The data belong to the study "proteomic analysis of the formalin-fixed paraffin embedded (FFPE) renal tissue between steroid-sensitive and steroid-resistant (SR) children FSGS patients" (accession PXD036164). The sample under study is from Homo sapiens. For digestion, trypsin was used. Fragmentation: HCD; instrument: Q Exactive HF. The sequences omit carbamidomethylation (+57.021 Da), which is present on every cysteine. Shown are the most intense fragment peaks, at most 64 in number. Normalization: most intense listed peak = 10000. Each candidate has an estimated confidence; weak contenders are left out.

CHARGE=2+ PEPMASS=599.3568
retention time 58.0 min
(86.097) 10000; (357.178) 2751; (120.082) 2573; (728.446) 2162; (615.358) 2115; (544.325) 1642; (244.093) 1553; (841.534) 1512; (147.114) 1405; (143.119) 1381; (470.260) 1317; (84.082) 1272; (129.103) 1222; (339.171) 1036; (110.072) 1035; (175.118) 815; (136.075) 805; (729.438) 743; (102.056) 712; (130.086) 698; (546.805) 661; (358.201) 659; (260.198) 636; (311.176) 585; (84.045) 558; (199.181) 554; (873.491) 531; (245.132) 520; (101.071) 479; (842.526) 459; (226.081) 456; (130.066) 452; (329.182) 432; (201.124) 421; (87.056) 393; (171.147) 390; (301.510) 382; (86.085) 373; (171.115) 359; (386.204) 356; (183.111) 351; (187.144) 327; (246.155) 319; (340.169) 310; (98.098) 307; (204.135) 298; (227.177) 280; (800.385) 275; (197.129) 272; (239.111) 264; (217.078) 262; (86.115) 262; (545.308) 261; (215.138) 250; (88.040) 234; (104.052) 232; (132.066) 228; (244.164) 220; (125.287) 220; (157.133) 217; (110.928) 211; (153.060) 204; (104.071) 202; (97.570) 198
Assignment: (+27.99)-NTLLIAGLQAR, probability 85% or something unlisted, probability 15%
Formula: C52H92N16O16
Precursor error: +9.4 ppm
Share of listed intensity explained: 59%
Backbone bonds with an ion: 7 of 10
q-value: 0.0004
Protein: Dolichyl-diphosphooligosaccharide--protein glycosyltransferase 48 kDa subunit (DDOST, P39656)
Observed mass: 1196.699 Da
Residues the ladder does not order: N1-T2, G7-Q9
Peak annotations:
  84.045 imm Q-NH3
  86.097 imm L/I
  87.056 imm N
  101.071 imm Q
  143.119 int GL-CO
  171.115 int GL
  175.118 y1
  187.144 int TL-CO
  197.129 int TL-H2O
  199.181 int LL-CO
  215.138 int TL
  226.081 b2-H2O
  227.177 int LL
  244.093 b2
  246.155 y2
  329.182 a3
  339.171 b3-H2O
  357.178 b3
  470.260 b4
  544.325 y5
  615.358 y6
  728.446 y7
  841.534 y8